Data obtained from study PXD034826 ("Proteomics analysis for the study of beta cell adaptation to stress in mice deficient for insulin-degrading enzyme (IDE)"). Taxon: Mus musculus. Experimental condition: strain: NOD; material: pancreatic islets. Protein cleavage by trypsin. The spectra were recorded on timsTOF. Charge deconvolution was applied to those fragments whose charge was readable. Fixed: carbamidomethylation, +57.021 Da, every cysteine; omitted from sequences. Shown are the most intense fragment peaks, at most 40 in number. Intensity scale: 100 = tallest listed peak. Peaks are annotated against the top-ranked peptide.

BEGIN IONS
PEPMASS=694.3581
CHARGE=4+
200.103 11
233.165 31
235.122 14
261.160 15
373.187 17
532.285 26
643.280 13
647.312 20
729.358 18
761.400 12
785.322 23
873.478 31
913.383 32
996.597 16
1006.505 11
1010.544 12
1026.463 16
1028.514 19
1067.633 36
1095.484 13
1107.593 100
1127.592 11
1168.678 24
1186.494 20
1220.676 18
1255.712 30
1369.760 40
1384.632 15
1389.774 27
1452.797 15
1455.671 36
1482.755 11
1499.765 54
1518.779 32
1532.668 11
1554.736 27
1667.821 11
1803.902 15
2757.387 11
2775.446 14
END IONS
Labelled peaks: y6 (532.29) | y7 (647.31) | y9 (873.48) | y10 (1010.54) | y11 (1107.59) | y12 (1220.68) | b6 (785.32) | b7 (913.38) | b8 (1026.46) | b9 (1186.49) | b10^2 (643.28) | b11 (1384.63) | b12 (1455.67) | b13 (1554.74) | b14 (1667.82) | int GAA (200.10) | int LCV (373.19)
What it could be:
1. KTCEEHQLCVVAVLPHILDTGAAGR 0.99
PTMs: only the fixed ones
Formula: C118H196N36O37S2
Mass error: +1.1 ppm
Share of listed intensity explained: 47%
Cleavages seen: 13 of 24
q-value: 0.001
From protein: Protein disulfide-isomerase A6 (Pdia6, Q922R8)
Residues: 289-313
Protein's organism: Mus musculus
Precursor neutral mass: 2773.403 Da
Order not shown by the fragments: K1-H6, T20-R25